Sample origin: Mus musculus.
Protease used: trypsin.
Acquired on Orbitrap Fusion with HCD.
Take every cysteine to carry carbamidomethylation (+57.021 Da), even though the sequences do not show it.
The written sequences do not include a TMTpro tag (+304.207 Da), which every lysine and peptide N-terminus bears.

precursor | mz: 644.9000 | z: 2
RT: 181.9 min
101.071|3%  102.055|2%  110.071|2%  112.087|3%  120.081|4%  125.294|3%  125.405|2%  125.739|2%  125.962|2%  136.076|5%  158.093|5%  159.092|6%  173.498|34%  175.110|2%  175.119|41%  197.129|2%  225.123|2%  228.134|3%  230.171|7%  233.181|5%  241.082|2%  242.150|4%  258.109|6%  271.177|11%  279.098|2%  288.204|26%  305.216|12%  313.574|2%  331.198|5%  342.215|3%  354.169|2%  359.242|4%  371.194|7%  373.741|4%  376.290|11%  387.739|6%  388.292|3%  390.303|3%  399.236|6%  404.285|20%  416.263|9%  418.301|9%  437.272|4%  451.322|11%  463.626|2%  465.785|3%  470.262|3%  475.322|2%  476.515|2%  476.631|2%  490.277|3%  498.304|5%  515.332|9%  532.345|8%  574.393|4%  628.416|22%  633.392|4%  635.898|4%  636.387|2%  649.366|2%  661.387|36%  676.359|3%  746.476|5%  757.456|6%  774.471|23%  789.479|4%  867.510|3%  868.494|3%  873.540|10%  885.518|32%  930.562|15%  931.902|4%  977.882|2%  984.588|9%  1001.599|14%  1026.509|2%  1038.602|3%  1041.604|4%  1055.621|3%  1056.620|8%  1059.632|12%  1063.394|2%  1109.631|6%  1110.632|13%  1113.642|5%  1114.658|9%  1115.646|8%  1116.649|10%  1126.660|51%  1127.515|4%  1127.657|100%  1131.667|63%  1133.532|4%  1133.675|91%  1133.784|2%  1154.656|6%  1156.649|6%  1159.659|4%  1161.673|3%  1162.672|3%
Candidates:
- VQEIVGALR (99%)
Modified residues: only the fixed ones; Chemical formula: C51[13C]7H102N14[15N]2O16; Precursor mass error: +1.5 ppm; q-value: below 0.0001; Organism: Mus musculus; Measured neutral mass: 1287.785 Da; Order not fixed by the main ion series: none
Annotation:
101.071 immonium Q
102.055 immonium E
112.087 immonium R-NH3
158.093 y1-NH3
175.119 y1
228.134 VGA internal
242.150 GAL internal
271.177 y2-NH3
288.204 y2
305.216 whole tag
342.215 y3-NH3
359.242 y3
371.194 QEI internal
376.290 a1
399.236 y4-NH3
404.285 b1
416.263 y4
470.262 QEIV internal
498.304 y5-NH3
515.332 y5
532.345 b2
628.416 y6
633.392 a3
635.898 precursor-H2O 2+
636.387 precursor-NH3 2+
661.387 b3
746.476 a4
757.456 y7
774.471 b4
867.510 y8-H2O
868.494 y8-NH3
873.540 b5
885.518 y8
930.562 b6
1001.599 b7